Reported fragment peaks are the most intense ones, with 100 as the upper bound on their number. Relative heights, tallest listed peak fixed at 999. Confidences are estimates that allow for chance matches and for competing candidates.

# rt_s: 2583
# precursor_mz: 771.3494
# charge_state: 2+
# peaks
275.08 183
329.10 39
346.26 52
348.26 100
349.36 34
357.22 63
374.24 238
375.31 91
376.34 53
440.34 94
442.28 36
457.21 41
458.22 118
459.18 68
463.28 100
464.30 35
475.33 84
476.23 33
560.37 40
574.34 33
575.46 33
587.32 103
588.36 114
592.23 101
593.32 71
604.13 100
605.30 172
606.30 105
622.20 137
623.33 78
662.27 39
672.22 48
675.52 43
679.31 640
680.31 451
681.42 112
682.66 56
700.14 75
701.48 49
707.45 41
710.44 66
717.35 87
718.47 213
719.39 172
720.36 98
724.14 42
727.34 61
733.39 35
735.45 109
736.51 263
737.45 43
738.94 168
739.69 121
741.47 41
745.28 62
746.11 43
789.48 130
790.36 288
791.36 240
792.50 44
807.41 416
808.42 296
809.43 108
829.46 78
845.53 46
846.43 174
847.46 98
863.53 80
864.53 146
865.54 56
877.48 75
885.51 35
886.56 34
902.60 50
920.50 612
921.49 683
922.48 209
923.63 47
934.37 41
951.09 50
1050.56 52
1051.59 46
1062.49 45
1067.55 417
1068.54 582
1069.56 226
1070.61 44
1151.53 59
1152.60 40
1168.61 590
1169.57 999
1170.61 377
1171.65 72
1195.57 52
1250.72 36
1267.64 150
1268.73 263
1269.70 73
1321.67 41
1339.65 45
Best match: C[Carbamidomethyl]NVTFLQSEDGSGK
Confidence: 0.99
Precursor mass error: +1.0 ppm
Explained intensity: 42%
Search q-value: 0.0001
Protein's organism: Gallus gallus
Peak labels:
b2	275.08
a3	346.26
y4	348.26
b3-NH3	357.22
b3	374.24
b4-H2O	457.21
b4-NH3	458.22
y5	463.28
y5 iso1	464.30
b4	475.33
b4 iso1	476.23
y6-H2O	574.34
y6	592.23
b5-NH3	605.30
b5	622.20
y7-NH3	662.27
y7	679.31
a6	707.45
b6-H2O	717.35
b6-NH3	718.47
b6	735.45
y8-H2O	789.48
y8-NH3	790.36
y8	807.41
b7-H2O	845.53
b7-NH3	846.43
b7-NH3 iso1	847.46
b7	863.53
y9	920.50
y10-NH3	1050.56
b9-NH3	1062.49
y10	1067.55
y11-NH3	1151.53
y11-NH3 iso1	1152.60
y11	1168.61
y12-NH3	1250.72
y12	1267.64
b12-NH3	1321.67

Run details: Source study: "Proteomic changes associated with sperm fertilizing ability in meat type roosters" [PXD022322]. The sample material stems from Gallus gallus. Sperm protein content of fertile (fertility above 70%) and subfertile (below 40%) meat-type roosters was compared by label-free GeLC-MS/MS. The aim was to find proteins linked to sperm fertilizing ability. Conditions of this sample: material: spermatozoa. Protease used: trypsin. Mass spectrometer: LTQ Orbitrap Velos. Fragment masses are of low resolution, good to about 0.5 m/z.